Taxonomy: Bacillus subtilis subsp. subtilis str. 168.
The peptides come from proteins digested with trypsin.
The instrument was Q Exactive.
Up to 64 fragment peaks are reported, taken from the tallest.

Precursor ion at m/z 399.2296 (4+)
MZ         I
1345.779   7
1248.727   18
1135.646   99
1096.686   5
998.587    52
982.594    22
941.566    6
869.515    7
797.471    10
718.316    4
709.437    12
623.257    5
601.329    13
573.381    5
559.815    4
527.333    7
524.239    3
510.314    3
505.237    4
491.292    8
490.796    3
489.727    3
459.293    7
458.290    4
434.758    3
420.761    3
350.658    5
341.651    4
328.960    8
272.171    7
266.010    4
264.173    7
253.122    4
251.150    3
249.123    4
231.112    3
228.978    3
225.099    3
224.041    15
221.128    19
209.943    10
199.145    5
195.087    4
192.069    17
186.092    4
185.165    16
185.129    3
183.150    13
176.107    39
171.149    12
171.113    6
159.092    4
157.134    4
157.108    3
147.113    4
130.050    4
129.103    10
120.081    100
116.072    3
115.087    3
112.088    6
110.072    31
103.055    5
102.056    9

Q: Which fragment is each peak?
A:
y4: 527.33
y4++: 264.17
y7++ +ANK: 420.76
y8 +T: 941.57
y9 +G: 998.59
y10 +H: 1135.65
y11 +L: 1248.73
y12 +P: 1345.78
b2 +FT: 249.12
y1-H2O: 157.11
y4-NH3: 510.31
y9-H2O++: 490.80
y9-NH3++: 491.29
y10-NH3++: 559.82
b2-H2O: 231.11
a2: 221.13
internal-HG: 195.09
internal-LH: 251.15
imm H: 110.07
imm R-NH3: 112.09
imm F: 120.08

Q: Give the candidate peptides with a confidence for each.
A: FTPLHGTANKPVRR, very high